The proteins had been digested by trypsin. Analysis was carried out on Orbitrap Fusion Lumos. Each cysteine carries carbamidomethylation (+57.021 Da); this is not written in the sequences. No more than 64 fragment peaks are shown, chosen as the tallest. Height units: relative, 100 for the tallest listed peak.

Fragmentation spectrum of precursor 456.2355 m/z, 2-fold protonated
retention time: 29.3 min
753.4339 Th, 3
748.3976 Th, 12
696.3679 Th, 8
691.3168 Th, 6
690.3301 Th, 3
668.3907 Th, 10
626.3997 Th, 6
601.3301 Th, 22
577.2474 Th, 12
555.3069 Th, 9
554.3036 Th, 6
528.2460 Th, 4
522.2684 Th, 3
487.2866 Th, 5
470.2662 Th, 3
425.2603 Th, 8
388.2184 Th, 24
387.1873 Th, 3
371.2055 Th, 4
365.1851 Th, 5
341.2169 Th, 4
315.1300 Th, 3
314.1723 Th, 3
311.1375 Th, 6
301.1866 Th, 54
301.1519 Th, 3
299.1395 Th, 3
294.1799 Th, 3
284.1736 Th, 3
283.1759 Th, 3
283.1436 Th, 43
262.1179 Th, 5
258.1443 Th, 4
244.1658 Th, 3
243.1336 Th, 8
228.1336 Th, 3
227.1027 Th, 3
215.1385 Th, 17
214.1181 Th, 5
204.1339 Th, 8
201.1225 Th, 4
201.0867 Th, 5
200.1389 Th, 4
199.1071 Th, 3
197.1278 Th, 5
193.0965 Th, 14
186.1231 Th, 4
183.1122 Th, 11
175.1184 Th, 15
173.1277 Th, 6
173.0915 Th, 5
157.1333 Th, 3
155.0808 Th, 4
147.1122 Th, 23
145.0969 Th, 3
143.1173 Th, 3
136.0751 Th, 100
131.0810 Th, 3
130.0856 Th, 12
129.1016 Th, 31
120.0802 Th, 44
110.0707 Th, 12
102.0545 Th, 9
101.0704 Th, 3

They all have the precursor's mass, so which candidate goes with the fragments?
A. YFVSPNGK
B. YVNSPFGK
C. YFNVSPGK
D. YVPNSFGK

Choice C (YFNVSPGK). Matches (b and y ions) = 5 for A, 3 for B, 8 for C and 3 for D.

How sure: near certain, 99%
Annotation: Imm-F 120.0802, y1-H2O+ 129.1016, y1-NH3+ 130.0856, Imm-Y 136.0751, y1+ 147.1122, internal PG 155.0808, y2-H2O+ 186.1231, y2+ 204.1339, internal NV 214.1181, internal FN 262.1179, a2+ 283.1436, y3-H2O+ 283.1759, internal NVS 301.1519, y3+ 301.1866, b2+ 311.1375, y4+ 388.2184, y5+ 487.2866, y6+ 601.3301, b6-H2O+ 690.3301, y7+ 748.3976